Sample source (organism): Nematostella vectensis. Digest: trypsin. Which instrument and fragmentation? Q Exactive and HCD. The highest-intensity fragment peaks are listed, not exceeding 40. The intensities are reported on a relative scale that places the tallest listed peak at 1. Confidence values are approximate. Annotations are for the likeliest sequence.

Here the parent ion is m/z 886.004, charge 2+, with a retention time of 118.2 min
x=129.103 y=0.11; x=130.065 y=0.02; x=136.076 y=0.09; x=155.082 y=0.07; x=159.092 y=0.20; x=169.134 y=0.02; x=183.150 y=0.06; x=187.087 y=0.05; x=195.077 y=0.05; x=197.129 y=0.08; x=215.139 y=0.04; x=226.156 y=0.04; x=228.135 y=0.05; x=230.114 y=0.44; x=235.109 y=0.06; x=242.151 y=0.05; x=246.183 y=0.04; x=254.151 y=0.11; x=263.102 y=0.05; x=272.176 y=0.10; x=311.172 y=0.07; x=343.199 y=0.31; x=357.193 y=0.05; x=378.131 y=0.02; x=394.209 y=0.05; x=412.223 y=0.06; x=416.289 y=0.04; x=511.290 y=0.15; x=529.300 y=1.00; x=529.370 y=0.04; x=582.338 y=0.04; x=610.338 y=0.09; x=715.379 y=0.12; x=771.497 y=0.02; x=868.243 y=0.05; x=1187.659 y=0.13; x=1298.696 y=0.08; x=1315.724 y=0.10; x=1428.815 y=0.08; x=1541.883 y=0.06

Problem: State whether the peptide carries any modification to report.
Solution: Nope.

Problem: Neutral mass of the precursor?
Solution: Neutral mass = 2 × (m/z − 1.00728) = 1769.993 Da.

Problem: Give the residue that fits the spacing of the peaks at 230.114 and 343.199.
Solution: Taking the difference yields 113.085, in agreement with leucine or isoleucine (L/I), residue mass 113.084.

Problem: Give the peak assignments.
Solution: {"246.18": "y(2)", "416.29": "y(4)", "529.37": "y(5)", "771.50": "y(7)", "1187.66": "y(11)", "1315.72": "y(12)", "1428.82": "y(13)", "1541.88": "y(14)", "230.11": "b(2)", "343.20": "b(3)", "129.10": "y(1)-H2O", "1298.70": "y(12)-NH3"}

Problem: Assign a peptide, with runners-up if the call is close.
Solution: TQLLQSDDVLELGIVK [99%]

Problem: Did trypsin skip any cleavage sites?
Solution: It has none.

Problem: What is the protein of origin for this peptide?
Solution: Apoptosis inhibitor 5 (NEMVEDRAFT_v1g133978, A7SVC3), residues 105 to 120.

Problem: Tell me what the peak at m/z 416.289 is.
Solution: Ion: y(4). m/z: 416.289. Corresponds to the last 4 residues (GIVK), charge 1+.

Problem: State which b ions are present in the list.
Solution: b2 and b3.